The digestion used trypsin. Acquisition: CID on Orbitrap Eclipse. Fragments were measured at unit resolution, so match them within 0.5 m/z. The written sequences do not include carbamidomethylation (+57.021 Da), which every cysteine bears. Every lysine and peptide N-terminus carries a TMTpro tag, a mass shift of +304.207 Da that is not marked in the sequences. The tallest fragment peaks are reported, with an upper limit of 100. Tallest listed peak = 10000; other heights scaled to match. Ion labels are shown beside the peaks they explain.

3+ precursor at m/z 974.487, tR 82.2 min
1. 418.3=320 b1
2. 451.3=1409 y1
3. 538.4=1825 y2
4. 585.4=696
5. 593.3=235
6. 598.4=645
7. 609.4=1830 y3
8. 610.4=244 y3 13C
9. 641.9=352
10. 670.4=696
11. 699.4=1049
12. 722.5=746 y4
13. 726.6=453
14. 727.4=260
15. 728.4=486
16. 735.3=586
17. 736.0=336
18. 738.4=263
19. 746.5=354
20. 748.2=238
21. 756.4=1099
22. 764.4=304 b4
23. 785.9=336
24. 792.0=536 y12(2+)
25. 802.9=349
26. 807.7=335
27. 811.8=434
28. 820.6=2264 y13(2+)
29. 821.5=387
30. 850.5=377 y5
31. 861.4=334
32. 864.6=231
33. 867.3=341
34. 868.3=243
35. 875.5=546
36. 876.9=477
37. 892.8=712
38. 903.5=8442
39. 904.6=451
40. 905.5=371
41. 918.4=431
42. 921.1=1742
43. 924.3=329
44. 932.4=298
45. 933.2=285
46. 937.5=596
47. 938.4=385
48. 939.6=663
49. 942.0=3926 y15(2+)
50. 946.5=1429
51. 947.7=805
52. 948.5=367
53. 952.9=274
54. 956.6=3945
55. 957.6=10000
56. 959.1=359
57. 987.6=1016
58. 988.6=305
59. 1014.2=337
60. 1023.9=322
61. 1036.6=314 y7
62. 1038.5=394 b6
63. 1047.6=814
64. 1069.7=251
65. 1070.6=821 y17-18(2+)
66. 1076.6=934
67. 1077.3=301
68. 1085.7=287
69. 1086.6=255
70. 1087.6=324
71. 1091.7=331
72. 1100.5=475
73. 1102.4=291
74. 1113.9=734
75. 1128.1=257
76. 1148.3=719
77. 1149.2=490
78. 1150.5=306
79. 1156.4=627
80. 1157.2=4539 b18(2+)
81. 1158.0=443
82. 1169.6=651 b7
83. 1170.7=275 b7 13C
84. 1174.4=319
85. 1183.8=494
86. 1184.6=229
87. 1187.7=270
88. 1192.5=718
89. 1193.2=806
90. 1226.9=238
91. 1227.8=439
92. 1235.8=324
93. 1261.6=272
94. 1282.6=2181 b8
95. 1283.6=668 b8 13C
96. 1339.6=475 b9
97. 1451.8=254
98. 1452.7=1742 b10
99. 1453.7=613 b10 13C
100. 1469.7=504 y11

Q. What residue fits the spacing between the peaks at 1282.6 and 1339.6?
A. Difference 57.0, in line with glycine (G) (residue mass 57.0).

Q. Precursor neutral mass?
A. Subtract 1.00728 from the m/z and multiply the result by 3: 2920.439 Da.

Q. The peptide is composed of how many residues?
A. 21 residues.

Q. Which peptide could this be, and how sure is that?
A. {"ISQMCNMLGLGDM[+15.9949]NADQLASK": "99%"}

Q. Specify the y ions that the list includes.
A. y1, y2, y3, y4, y5, y7, y11, y12, y13 and y15.

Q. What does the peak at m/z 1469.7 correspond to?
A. The ion y11 accounts for m/z 1469.7: the last 11 residues (GDMNADQLASK), charge 1+.

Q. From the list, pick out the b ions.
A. b1, b4, b6, b7, b8, b9, b10 and b18.

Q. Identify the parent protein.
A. ATPase GET3 (GET3, O43681), residues 201 to 221.